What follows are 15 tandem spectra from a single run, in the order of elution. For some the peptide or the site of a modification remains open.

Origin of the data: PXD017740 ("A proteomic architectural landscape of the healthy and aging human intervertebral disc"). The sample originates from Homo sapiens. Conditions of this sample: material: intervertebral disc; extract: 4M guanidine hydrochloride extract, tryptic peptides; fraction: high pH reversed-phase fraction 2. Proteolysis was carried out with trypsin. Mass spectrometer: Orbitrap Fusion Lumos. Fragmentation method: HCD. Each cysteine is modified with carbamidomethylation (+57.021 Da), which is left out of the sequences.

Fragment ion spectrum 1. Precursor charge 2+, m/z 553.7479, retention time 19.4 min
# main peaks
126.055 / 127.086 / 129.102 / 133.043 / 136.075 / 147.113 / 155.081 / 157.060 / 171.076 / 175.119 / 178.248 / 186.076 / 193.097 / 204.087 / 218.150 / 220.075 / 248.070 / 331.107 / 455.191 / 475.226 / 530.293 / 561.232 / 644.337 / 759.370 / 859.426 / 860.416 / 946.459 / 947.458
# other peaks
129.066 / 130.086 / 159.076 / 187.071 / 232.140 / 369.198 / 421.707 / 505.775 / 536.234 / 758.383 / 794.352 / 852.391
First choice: CSTNNPSQAK, probability 0.99
Share of listed intensity explained: 41%
Backbone bonds with an ion: 7 of 9
Precursor neutral mass: 1105.481 Da
Residues the ladder does not order: P6-Q8
Peak identities: y1-H2O = 129.102; y1-NH3 = 130.086; a1 = 133.043; y1 = 147.113; y2 = 218.150; a2 = 220.075; b2 = 248.070; b3-H2O = 331.107; y8-NH3++ = 421.707; y5 = 530.293; y6 = 644.337; y7 = 758.383; y8 = 859.426; y9 = 946.459

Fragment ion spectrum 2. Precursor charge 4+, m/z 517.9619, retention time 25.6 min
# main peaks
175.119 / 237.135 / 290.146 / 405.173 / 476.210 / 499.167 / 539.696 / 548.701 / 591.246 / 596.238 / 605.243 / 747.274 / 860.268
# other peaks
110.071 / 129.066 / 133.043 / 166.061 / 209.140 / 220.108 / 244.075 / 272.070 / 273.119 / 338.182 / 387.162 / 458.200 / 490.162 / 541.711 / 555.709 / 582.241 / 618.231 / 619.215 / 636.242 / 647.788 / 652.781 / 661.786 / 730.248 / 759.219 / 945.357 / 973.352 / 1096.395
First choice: VHTECCHGDLLE[Dehydrated]CADDR, probability 0.90
Share of listed intensity explained: 79%
Backbone bonds with an ion: 10 of 16
Precursor neutral mass: 2067.818 Da
Residues the ladder does not order: V1-H2, E4-D9
Peak identities: imm(H) = 110.071; imm(C(cam)) = 133.043; y1 = 175.119; a2 = 209.140; b2 = 237.135; internal E[Dehydrated]C-CO = 244.075; internal E[Dehydrated]C = 272.070; y2-NH3 = 273.119; y2 = 290.146; b3 = 338.182; y3-H2O = 387.162; y3 = 405.173; y4-H2O = 458.200; y4 = 476.210; b9-H2O++ = 539.696; b9++ = 548.701; b10-H2O++ = 596.238; b10++ = 605.243; y5-H2O = 618.231; y5-NH3 = 619.215; y5 = 636.242; b11-H2O++ = 652.781; b11++ = 661.786; y6-NH3 = 730.248; y6 = 747.274; b9 = 1096.395

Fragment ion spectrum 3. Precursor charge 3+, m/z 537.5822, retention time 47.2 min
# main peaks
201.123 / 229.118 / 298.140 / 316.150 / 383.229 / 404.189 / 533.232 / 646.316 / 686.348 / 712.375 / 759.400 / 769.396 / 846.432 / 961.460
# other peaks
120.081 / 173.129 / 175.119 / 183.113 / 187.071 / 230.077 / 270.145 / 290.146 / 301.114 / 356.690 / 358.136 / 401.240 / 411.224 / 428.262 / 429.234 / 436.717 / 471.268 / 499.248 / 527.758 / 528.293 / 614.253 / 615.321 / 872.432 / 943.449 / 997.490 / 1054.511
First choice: [Carbamyl]-GEAGAQGPMGPSGPAGAR, probability 0.75
Precursor neutral mass: 1609.725 Da
Peak identities: y1 = 175.119; b2 = 230.077; b3 = 301.114; y8++ = 356.690; b4 = 358.136; y5 = 471.268; y11++ = 499.248; y12++ = 527.758; y6 = 528.293; b7 = 614.253; y7 = 615.321; y8 = 712.375; y9 = 769.396; y11 = 997.490; y12 = 1054.511

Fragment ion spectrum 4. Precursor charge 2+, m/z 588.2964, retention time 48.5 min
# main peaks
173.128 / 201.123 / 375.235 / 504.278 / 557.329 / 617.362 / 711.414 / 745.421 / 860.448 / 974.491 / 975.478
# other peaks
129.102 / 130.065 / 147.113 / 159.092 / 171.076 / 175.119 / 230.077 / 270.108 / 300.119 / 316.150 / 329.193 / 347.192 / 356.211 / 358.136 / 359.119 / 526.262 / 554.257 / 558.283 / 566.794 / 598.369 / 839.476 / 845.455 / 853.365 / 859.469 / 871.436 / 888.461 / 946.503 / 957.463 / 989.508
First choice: SLN[Deamidated]N[Deamidated]QIESIR, probability 0.99
Share of listed intensity explained: 62%
Backbone bonds with an ion: 7 of 9
Precursor neutral mass: 1174.578 Da
Residues the ladder does not order: S1-L2, S8-I9
Peak identities: a2 = 173.128; y1 = 175.119; b2 = 201.123; b3 = 316.150; internal N[Deamidated]N[Deamidated]Q = 359.119; y3 = 375.235; y4 = 504.278; y5 = 617.362; y6 = 745.421; y7 = 860.448; y8-H2O = 957.463; y8 = 975.478

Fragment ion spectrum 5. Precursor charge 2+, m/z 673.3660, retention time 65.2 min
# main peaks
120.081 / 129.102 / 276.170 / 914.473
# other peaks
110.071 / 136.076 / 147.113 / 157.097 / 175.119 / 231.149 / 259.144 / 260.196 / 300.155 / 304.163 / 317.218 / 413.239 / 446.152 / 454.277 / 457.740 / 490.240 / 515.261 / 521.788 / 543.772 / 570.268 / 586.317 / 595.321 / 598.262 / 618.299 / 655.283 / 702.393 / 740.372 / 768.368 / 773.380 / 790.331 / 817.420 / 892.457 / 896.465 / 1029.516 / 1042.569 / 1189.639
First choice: GVFKPDTFHGLK, probability 0.99
Share of listed intensity explained: 84%
Backbone bonds with an ion: 9 of 11
Precursor neutral mass: 1344.717 Da
Residues the ladder does not order: G1-V2, T7-F8
Peak identities: imm(H) = 110.071; imm(F) = 120.081; a2 = 129.102; y1 = 147.113; b2 = 157.097; y2 = 260.196; a3 = 276.170; b3 = 304.163; y3 = 317.218; y4 = 454.277; y8++ = 457.740; b9++ = 515.261; y9++ = 521.788; b10++ = 543.772; y10-H2O++ = 586.317; y10++ = 595.321; internal PDTFH = 598.262; internal PDTFHG = 655.283; y6 = 702.393; y7 = 817.420; b8 = 892.457; y8-H2O = 896.465; y8 = 914.473; b9 = 1029.516; y9 = 1042.569; y10 = 1189.639

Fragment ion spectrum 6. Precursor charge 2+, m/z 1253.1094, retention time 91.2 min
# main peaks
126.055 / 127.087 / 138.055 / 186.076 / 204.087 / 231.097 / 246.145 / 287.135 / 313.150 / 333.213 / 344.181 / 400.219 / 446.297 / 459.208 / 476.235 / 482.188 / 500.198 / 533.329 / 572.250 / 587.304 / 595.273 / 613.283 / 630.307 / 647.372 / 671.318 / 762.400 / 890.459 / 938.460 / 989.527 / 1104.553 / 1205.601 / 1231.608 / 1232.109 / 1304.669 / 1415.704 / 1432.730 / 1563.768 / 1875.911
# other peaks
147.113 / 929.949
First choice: TEIDK[Carbamyl]PSQMQVTDVQDNSISVK, probability 0.90
Share of listed intensity explained: 73%
Backbone bonds with an ion: 17 of 21
Precursor neutral mass: 2504.204 Da
Residues the ladder does not order: T1-E2, P6-Q8, S20-V21
Peak identities: y1 = 147.113; b2 = 231.097; internal DK[Carbamyl] = 287.135; internal PSQ = 313.150; y3 = 333.213; b3 = 344.181; internal IDK[Carbamyl] = 400.219; y4 = 446.297; b4 = 459.208; y5 = 533.329; internal PSQMQ = 572.250; b5-NH3 = 613.283; b5 = 630.307; y6 = 647.372; internal PSQMQV = 671.318; y7 = 762.400; y8 = 890.459; y17-NH3++ = 929.949; y17++ = 938.460; y9 = 989.527; y10 = 1104.553; y11 = 1205.601; y12 = 1304.669; y13-NH3 = 1415.704; y13 = 1432.730; y14 = 1563.768; y17 = 1875.911

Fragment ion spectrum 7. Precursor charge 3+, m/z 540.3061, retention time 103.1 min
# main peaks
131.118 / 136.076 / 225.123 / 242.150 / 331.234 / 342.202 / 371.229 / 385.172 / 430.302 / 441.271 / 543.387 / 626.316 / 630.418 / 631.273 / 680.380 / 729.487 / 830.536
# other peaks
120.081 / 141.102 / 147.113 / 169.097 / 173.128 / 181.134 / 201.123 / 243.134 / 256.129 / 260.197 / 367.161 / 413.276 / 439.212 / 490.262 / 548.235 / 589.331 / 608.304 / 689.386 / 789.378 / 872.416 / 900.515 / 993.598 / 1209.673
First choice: LQPASEYTVSLVAIK, probability 0.99
Share of listed intensity explained: 77%
Backbone bonds with an ion: 11 of 14
Precursor neutral mass: 1617.896 Da
Residues the ladder does not order: L1-Q2, P3-A4, S5-E6
Peak identities: imm(Y) = 136.076; internal PA-CO = 141.102; y1 = 147.113; internal PA = 169.097; internal TV-CO = 173.128; internal TV = 201.123; b2-NH3 = 225.123; b2 = 242.150; internal PAS = 256.129; y2 = 260.197; y3 = 331.234; internal SLVA = 371.229; internal PASE = 385.172; y4-NH3 = 413.276; y4 = 430.302; y5 = 543.387; internal PASEY = 548.235; b6-H2O = 608.304; b6 = 626.316; y6 = 630.418; y13-H2O++ = 680.380; y13++ = 689.386; y7 = 729.487; b7 = 789.378; y8 = 830.536; b8-H2O = 872.416; y9 = 993.598; y11 = 1209.673

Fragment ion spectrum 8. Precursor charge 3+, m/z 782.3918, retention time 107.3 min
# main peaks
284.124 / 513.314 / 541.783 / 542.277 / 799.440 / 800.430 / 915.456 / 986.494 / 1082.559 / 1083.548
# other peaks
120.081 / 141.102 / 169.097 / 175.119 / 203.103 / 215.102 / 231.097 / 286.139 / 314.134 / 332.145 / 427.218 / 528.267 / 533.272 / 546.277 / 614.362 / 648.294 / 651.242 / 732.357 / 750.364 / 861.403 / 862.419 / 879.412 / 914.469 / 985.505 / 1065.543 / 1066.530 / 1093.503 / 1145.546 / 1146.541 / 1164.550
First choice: TETITGFQ[Deamidated]VDAVPAN[Deamidated]GQTPIQR, probability 0.90; alternatively TETITGFQ[Deamidated]VDAVPANGQ[Deamidated]TPIQR, probability 0.05
Share of listed intensity explained: 55%
Backbone bonds with an ion: 14 of 21
Precursor neutral mass: 2344.154 Da
Residues the ladder does not order: T1-E2, I4-T5, G6-F7, V9-D10, G16-Q17, P19-Q21
Peak identities (first sequence): imm(F) = 120.081; internal PA-CO = 141.102; internal PA = 169.097; y1 = 175.119; a2 = 203.103; internal VD = 215.102; b2 = 231.097; internal PAN[Deamidated] = 284.124; internal VDA = 286.139; b3-H2O = 314.134; b3 = 332.145; b4-H2O = 427.218; y4 = 513.314; b5-H2O = 528.267; y10-NH3++ = 533.272; y10++ = 541.783; b5 = 546.277; y5 = 614.362; b7-H2O = 732.357; b7 = 750.364; y7 = 799.440; b8-H2O = 861.403; b8 = 879.412; y8 = 914.469; y9 = 985.505; y10 = 1082.559; b10 = 1093.503; b11-H2O = 1146.541; b11 = 1164.550

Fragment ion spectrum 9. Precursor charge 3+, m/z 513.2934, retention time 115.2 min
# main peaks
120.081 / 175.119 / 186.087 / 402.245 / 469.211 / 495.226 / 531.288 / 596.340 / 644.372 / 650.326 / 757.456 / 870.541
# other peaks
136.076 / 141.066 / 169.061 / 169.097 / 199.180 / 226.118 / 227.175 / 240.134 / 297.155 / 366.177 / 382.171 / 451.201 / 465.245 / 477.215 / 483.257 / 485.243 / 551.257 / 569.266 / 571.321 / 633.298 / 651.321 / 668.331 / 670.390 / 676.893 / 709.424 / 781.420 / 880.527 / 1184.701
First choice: ANPAAGSVILLENLR, probability 0.99
Share of listed intensity explained: 69%
Backbone bonds with an ion: 9 of 14
Precursor neutral mass: 1536.858 Da
Residues the ladder does not order: A1-N2, P3-A4, A5-S7, N13-L14
Peak identities: b2-NH3 = 169.061; internal PA = 169.097; y1 = 175.119; b2 = 186.087; internal IL-CO = 199.180; internal IL = 227.175; internal PAA = 240.134; internal PAAG = 297.155; y3 = 402.245; internal PAAGSV = 483.257; y4 = 531.288; b7-H2O = 551.257; b7 = 569.266; y5 = 644.372; b8-H2O = 650.326; b8 = 668.331; y13++ = 676.893; y6 = 757.456; b9 = 781.420; y7 = 870.541; y11 = 1184.701

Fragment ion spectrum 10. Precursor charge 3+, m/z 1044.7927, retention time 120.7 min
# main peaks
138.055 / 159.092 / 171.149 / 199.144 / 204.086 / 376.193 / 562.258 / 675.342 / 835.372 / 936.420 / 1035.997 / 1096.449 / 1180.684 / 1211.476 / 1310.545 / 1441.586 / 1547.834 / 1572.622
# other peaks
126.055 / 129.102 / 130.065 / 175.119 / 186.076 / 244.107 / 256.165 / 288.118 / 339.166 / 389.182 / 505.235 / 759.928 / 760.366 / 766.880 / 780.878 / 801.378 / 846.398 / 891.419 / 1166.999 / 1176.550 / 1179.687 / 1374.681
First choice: VVGETWEKPYQGWMMVDCTCLGEGSGR, probability 0.99
Share of listed intensity explained: 70%
Backbone bonds with an ion: 15 of 26
Precursor neutral mass: 3131.356 Da
Residues the ladder does not order: E4-E7, K8-W13, G24-G26
Peak identities: imm(W) = 159.092; a2 = 171.149; y1 = 175.119; b2 = 199.144; internal GW = 244.107; b3 = 256.165; internal GET = 288.118; y4 = 376.193; internal PYQ = 389.182; y5 = 505.235; y6 = 562.258; y7 = 675.342; b13++ = 780.878; b7 = 801.378; y8 = 835.372; b14++ = 846.398; y9 = 936.420; y10 = 1096.449; y11 = 1211.476; y12 = 1310.545; y13 = 1441.586; y14 = 1572.622

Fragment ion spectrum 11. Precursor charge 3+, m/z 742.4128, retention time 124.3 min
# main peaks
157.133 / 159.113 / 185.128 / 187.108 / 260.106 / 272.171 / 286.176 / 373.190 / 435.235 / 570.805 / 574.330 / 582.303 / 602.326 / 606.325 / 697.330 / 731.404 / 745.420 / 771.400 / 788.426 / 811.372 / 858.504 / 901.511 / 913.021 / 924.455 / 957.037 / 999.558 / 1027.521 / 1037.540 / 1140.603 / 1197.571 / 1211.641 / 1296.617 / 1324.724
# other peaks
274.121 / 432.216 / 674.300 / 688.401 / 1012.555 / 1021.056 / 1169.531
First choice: ALESPERPFLAILGGAK[Carbamyl]VADK, probability 0.30; alternatively ALESPERPFLAILGGAKVADK[Carbamyl], probability 0.05
Precursor neutral mass: 2224.217 Da
Peak identities (first sequence): a2 = 157.133; b2 = 185.128; a3 = 286.176; b8-NH3++ = 432.216; b10++ = 570.805; b11++ = 606.325; y7 = 731.404; y8-NH3 = 771.400; y8 = 788.426; y9 = 901.511; y17++ = 913.021; y19++ = 1021.056; b9 = 1027.521; b10 = 1140.603; b11 = 1211.641; b12 = 1324.724

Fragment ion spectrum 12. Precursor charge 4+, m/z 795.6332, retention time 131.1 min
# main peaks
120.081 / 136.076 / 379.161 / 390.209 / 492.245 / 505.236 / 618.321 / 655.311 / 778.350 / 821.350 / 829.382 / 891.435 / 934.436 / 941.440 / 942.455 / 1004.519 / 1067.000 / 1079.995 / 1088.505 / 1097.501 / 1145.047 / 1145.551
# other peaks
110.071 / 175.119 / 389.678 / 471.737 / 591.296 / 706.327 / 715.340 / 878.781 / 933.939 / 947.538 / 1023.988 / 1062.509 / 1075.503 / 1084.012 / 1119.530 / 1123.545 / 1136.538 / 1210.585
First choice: HSTIFENLANK[Carbamyl]ADRDQYELLCLDNTR, probability 0.85
Share of listed intensity explained: 69%
Backbone bonds with an ion: 13 of 25
Precursor neutral mass: 3178.504 Da
Residues the ladder does not order: H1-E6, N10-K11, A12-Y17, N24-T25
Peak identities: imm(H) = 110.071; imm(F) = 120.081; imm(Y) = 136.076; y1 = 175.119; y6++ = 389.678; y3 = 390.209; b8++ = 471.737; y4 = 505.236; y5 = 618.321; b6 = 715.340; y6 = 778.350; b7 = 829.382; y7 = 891.435; b16-NH3++ = 933.939; b16-NH3++ isotope = 934.436; y15++ = 941.440; y8 = 1004.519; b17++ = 1023.988; y17-NH3++ = 1075.503; b18-NH3++ = 1079.995; y17++ = 1084.012; b18++ = 1088.505; y18++ = 1119.530; b19-NH3++ = 1136.538; b19++ = 1145.047; b19++ isotope = 1145.551

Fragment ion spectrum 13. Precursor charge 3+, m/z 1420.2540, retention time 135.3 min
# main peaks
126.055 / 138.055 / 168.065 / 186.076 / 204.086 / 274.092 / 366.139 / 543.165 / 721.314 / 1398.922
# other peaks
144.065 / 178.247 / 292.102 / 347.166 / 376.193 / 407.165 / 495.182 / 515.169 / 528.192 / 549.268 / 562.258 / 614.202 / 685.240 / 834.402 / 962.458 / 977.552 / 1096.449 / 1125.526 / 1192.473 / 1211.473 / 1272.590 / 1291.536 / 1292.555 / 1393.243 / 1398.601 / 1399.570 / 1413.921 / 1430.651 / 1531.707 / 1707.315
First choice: CFDHAAGTSYVVGETWEKPYQ[Deamidated]GWMM[Oxidation]VDCTCLGEGSGR, probability 0.20; alternatively CFDHAAGTSYVVGETWEKPYQ[Deamidated]GWM[Oxidation]MVDCTCLGEGSGR, probability 0.15; alternatively CFDHAAGTSYVVGETWEKPYQGWM[Oxidation]MVDCTCLGEGSGR via the M+1 peak, probability 0.10
Precursor neutral mass: 4257.740 Da
Peak identities (first sequence): y4 = 376.193; y6 = 562.258; y10 = 1096.449; y11 = 1211.473; y12-H2O = 1292.555; precursor-CH4SO+++ = 1398.922

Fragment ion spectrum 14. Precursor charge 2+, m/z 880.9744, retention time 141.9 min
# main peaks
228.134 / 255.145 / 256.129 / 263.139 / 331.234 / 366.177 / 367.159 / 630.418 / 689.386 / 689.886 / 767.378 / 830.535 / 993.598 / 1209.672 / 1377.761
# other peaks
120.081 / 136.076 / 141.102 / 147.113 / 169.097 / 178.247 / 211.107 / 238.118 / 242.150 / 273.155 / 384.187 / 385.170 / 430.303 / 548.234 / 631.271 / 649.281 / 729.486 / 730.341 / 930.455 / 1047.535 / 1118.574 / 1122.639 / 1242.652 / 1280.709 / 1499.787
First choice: [Formyl]-NLQPASEYTVSLVAIK, probability 0.35
Precursor neutral mass: 1759.934 Da
Peak identities: imm(Y) = 136.076; internal PA-CO = 141.102; y1 = 147.113; internal PA = 169.097; a2 = 228.134; b2-H2O = 238.118; internal LQ = 242.150; b2 = 256.129; y3 = 331.234; b3-H2O = 366.177; b3-NH3 = 367.159; b3 = 384.187; internal PASE = 385.170; y4 = 430.303; internal PASEY = 548.234; y6 = 630.418; internal PASEYT = 649.281; y13++ = 689.386; y13++ isotope = 689.886; y7 = 729.486; y8 = 830.535; y9 = 993.598; y10 = 1122.639; y11 = 1209.672; y12 = 1280.709; y13 = 1377.761

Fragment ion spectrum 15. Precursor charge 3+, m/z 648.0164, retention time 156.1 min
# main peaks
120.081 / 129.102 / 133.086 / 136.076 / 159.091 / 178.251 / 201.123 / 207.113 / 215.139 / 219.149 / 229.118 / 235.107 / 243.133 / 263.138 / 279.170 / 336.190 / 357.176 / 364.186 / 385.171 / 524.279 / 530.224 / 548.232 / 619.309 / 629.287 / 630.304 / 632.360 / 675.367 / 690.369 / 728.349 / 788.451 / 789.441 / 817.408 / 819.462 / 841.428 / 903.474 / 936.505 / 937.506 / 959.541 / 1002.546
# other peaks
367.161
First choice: DLADELALVDVIEDK[Carbamyl]LK, probability 0.30; alternatively DLADELALVDVIEDKLK[Carbamyl], probability 0.05
Precursor neutral mass: 1941.027 Da
Peak identities (first sequence): y1-H2O = 129.102; a2 = 201.123; b2 = 229.118; y5 = 675.367; b7 = 728.349; y6 = 788.451; b8 = 841.428; y8 = 1002.546